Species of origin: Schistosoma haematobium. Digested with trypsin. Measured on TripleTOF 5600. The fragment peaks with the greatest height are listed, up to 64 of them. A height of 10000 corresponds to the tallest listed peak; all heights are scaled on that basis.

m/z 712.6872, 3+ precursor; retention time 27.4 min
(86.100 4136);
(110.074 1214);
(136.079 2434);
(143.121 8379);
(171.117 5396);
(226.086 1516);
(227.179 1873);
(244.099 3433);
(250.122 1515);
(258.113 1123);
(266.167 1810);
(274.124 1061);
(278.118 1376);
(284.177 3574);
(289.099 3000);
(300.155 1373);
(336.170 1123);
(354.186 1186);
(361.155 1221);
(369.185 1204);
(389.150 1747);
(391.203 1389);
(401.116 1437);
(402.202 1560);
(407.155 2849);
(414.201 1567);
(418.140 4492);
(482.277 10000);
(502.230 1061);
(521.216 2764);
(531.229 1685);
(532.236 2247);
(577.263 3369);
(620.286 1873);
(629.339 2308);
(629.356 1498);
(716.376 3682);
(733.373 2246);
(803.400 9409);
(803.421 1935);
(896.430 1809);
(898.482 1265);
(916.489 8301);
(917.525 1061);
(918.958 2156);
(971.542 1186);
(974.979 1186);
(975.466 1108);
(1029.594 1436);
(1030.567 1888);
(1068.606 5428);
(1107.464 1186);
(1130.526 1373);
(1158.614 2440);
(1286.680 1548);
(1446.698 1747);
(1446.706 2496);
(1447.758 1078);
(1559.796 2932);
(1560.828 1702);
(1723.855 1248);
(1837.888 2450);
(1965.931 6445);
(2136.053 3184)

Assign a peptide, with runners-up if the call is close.
AVENYIC[+57.0215]QEILSSFPTHK (prob. 99%)

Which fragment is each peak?
482.277 -> y4, 629.339 -> y5, 716.376 -> y6, 803.400 -> y7, 402.202 -> y7++, 916.489 -> y8, 1158.614 -> y10, 1286.680 -> y11, 1446.706 -> y12, 1559.796 -> y13, 918.958 -> y15++, 1965.931 -> y16, 300.155 -> b3, 414.201 -> b4, 577.263 -> b5, 1107.464 -> b9, 898.482 -> y8-H2O, 2136.053 -> parent, 407.155 -> ENY internal, 418.140 -> C[+57.0215]QE internal, 110.074 -> imm(H)

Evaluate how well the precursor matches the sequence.
Referenced to the computed m/z of 712.6859, the error is +1.9 ppm.

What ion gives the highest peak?
That peak, m/z 482.277, is y4: the last 4 residues (PTHK), charge 1+.

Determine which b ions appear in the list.
b3, b4, b5 and b9.